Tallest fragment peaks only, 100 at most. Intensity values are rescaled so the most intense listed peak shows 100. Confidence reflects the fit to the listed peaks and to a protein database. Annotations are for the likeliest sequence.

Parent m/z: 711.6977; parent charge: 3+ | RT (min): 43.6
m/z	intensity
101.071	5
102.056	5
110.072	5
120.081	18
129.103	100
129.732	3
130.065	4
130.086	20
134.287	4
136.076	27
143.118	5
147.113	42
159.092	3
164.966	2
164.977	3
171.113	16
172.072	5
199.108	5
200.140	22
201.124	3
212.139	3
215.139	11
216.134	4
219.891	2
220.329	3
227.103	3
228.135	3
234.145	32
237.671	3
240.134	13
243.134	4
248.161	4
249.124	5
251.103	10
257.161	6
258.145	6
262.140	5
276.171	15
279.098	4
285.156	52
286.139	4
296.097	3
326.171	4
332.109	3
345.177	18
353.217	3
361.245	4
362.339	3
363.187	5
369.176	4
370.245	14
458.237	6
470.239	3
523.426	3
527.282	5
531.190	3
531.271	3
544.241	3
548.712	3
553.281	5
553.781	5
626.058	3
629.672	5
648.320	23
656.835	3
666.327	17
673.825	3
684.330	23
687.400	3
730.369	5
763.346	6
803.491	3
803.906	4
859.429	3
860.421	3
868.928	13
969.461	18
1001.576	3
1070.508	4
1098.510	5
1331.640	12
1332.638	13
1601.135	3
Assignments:
* 102.056 = imm. E
* 120.081 = imm. F
* 129.103 = y1-H2O
* 130.086 = y1-NH3
* 143.118 = a2
* 147.113 = y1
* 171.113 = b2
* 216.134 = y2-H2O
* 234.145 = y2
* 257.161 = a3
* 285.156 = b3
* 286.139 = internal-N(deam)GL
* 332.109 = internal-DES
* 345.177 = y3-H2O
* 363.187 = y3
* 458.237 = internal-SRVN(deam)
* 470.239 = internal-PESR
* 527.282 = b5
* 553.281 = y10^2
* 553.781 = y10^2 M+1
* 648.320 = y6
* 666.327 = y12^2
* 684.330 = internal-PESRVN(deam)
* 730.369 = y13^2
* 763.346 = y7
* 803.906 = y14^2
* 859.429 = y15-H2O^2
* 1331.640 = y12
* 1332.638 = y12 M+1
Match: LGNIEFKPESRVN(deam)GLDESK
Reliability: 99%
Not ruled out: none in contention
Modified residues: deamidation on N13; Calculated monoisotopic mass: 2132.0750 Da; From protein: Unconventional myosin-Ib (Myo1b, P46735); Taxon: Mus musculus

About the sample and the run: The sample originates from Mus musculus. Conditions of this sample: fraction: SAX fraction pH 3. Digestion protease: trypsin. Peptides were fragmented with HCD.